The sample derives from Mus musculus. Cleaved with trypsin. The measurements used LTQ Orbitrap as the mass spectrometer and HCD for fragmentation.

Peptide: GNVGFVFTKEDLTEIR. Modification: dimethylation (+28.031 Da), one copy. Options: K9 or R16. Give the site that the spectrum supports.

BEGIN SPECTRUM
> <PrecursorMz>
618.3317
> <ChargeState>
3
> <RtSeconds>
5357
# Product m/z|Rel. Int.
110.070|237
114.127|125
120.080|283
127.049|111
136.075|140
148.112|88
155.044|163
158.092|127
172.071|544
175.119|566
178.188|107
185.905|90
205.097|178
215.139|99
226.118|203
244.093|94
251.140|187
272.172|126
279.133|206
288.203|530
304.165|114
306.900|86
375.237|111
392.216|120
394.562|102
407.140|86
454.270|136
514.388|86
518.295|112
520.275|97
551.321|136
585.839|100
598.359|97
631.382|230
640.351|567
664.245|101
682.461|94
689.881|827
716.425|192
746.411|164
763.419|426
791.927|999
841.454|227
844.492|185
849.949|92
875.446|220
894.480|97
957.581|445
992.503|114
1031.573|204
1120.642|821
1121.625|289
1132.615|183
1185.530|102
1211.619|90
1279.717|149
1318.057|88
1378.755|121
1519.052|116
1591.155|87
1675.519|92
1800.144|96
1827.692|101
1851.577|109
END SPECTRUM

The peptide is GNVGFVFTK[+28.0313]EDLTEIR, with the modification on K9. Looking at y1 at 175.119, y2 at 288.203 and y5 at 631.382, the match is with K9, not with R16.

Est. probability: 90%
Fragment ions:
120.080 → Imm-F
155.044 → b2-17
158.092 → y1-17
172.071 → b2
175.119 → y1
205.097 → int GF
215.139 → int LT
251.140 → y4-17^2+
288.203 → y2
304.165 → int VGF
518.295 → y4
631.382 → y5
640.351 → y10^2+
689.881 → y11^2+
746.411 → y6
763.419 → y12^2+
791.927 → y13^2+
841.454 → y14^2+
875.446 → y7
1031.573 → y8
1132.615 → y9
1378.755 → y11